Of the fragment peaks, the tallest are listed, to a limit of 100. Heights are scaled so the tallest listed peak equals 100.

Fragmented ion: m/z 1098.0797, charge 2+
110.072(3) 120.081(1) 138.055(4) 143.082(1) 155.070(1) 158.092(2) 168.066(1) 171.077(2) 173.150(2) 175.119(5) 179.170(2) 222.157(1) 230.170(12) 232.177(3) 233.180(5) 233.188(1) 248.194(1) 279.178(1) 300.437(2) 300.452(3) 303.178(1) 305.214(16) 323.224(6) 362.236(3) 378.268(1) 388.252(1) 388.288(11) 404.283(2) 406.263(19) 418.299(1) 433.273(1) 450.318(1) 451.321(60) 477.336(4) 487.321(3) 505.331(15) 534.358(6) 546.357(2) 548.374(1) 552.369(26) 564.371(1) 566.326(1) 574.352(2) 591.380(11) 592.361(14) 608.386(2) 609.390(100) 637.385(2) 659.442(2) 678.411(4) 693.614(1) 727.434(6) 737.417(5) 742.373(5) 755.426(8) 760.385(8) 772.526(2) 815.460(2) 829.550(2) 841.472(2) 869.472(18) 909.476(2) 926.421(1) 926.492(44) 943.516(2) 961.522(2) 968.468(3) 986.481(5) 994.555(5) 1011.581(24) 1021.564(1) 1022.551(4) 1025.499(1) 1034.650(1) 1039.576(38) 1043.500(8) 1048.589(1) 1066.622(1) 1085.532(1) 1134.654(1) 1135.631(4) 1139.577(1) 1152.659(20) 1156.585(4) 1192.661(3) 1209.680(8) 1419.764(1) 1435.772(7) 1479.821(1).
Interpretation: (tmtpro)-TVSYNGILGPEC(triox)GTK(tmtpro) [probable]
PTMs: a TMTpro tag on the N-terminus, trioxidation on C12 and a TMTpro tag on K15; Precursor error: +0.5 ppm; Bonds covered: 13 of 14; Order not fixed by the main ion series: P10-E11
Annotated peaks: {"tag ion": 305.214, "a1": 378.268, "b1": 406.263, "y1": 451.321, "a2": 477.336, "b2-H2O": 487.321, "b2": 505.331, "y2-H2O": 534.358, "y2": 552.369, "a3": 564.371, "b3-H2O": 574.352, "y3-H2O": 591.380, "b3": 592.361, "y3": 609.390, "a4": 727.434, "b4-H2O": 737.417, "y4-H2O": 742.373, "b4": 755.426, "y4": 760.385, "a5": 841.472, "b5": 869.472, "b6": 926.492, "y6-H2O": 968.468, "y6": 986.481, "a7": 1011.581, "b7-H2O": 1021.564, "b7-NH3": 1022.551, "y7-H2O": 1025.499, "b7": 1039.576, "y7": 1043.500, "b8-H2O": 1134.654, "b8-NH3": 1135.631, "b8": 1152.659, "y8": 1156.585, "b9-NH3": 1192.661, "b9": 1209.680, "b11": 1435.772}

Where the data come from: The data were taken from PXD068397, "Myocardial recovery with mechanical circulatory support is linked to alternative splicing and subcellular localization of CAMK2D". The sample derives from Homo sapiens. The protein sample was treated with trypsin for digestion. Source instrument: Q Exactive HF-X. Fragments with a clear isotope pattern were recalculated as singly charged ions.